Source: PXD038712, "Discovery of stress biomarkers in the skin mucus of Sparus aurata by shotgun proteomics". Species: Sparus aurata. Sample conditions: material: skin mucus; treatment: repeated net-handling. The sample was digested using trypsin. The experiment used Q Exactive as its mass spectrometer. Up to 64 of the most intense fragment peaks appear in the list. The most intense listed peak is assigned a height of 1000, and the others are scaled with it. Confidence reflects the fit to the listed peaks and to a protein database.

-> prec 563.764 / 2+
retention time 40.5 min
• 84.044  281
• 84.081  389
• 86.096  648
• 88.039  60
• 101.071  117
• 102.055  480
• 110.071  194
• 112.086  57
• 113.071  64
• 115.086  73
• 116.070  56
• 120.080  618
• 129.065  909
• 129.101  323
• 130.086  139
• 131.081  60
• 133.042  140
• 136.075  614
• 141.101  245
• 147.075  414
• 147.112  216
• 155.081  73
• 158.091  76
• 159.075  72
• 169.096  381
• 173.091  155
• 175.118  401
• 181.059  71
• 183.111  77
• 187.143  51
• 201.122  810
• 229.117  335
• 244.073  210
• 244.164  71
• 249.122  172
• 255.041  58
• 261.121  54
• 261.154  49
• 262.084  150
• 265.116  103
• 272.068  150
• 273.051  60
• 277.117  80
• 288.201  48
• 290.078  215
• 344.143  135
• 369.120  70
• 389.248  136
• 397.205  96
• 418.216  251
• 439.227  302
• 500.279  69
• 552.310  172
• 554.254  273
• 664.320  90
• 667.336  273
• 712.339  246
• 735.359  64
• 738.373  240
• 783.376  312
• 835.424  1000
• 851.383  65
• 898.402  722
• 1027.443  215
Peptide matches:
#1 VEDAC(cam)YTLR | very strong
Modified residues: carbamidomethylation on C5 | Chemical formula: C47H75N13O17S | Bond coverage: 8 of 8 | Protein match: Translin-associated protein X (TSNAX, A0A671VLK0) | Position in protein: 246-254 | Organism: Sparus aurata | Observed mass: 1125.513 Da | Order taken from the database: none
Fragment annotation: 84.04 = immonium E-H2O, 86.10 = immonium L/I, 88.04 = immonium D, 102.06 = immonium E, 112.09 = immonium R-NH3, 133.04 = immonium C(cam), 136.08 = immonium Y, 158.09 = y1-NH3, 175.12 = y1, 201.12 = a2, 229.12 = b2, 288.20 = y2, 344.14 = b3, 389.25 = y3, 552.31 = y4, 712.34 = y5, 783.38 = y6, 898.40 = y7, 1027.44 = y8